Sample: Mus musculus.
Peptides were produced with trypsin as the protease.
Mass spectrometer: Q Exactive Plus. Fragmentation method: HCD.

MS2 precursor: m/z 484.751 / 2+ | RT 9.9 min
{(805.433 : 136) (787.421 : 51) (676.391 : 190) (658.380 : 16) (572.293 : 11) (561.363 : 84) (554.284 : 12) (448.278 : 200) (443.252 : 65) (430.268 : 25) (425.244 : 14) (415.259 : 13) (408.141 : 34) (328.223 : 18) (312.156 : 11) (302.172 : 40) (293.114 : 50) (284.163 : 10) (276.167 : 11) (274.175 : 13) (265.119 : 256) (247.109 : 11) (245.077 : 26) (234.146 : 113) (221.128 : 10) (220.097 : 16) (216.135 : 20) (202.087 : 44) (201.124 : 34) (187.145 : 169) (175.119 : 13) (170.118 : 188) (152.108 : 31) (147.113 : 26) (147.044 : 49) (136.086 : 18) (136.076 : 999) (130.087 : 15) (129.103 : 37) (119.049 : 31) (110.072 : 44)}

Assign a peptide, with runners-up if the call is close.
YEDIK[hydroxyisobutyryl]SK (fairly high, 90%)

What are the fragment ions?
129.10 = y1-H2O | 130.09 = y1-NH3 | 136.08 = imm(Y) | 147.11 = y1 | 216.14 = y2-H2O | 234.15 = y2 | 245.08 = int. ED | 265.12 = a2 | 274.18 = int. K[hydroxyisobutyryl]S-CO | 284.16 = int. K[hydroxyisobutyryl]S-H2O | 293.11 = b2 | 302.17 = int. K[hydroxyisobutyryl]S | 328.22 = int. IK[hydroxyisobutyryl] | 408.14 = b3 | 415.26 = int. IK[hydroxyisobutyryl]S | 430.27 = y3-H2O | 443.25 = int. DIK[hydroxyisobutyryl] | 448.28 = y3 | 561.36 = y4 | 572.29 = int. EDIK[hydroxyisobutyryl] | 658.38 = y5-H2O | 676.39 = y5 | 787.42 = y6-H2O | 805.43 = y6